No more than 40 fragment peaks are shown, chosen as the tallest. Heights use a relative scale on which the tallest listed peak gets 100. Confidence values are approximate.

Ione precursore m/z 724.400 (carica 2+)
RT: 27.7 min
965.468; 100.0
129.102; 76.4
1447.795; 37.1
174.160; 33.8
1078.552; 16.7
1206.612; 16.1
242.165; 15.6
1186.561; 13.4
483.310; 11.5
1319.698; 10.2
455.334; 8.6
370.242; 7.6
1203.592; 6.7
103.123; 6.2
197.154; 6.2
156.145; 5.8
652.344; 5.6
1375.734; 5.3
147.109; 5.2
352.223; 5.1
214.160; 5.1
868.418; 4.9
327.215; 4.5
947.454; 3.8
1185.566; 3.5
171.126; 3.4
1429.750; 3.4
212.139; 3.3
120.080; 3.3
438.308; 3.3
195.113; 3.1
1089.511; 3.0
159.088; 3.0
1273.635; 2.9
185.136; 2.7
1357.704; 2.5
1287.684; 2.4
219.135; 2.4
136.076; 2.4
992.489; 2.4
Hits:
1. KLQIPSELGYGSR, probability 99%
Modifications: none; Molecular formula: C64H106N18O20; Monoisotopic mass: 1446.7831 Da; Matched intensity: 45%; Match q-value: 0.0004; Measured neutral mass: 1446.785 Da; Order not shown by the fragments: S6-E7, L8-R13
Peak annotations: 136.076 imm. Y, 370.242 b3+, 652.344 y6+, 868.418 y8+, 947.454 y9-H2O+, 965.468 y9+, 1078.552 y10+, 1206.612 y11+, 1319.698 y12+, 1447.795 precursor+

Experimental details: The protease here was trypsin.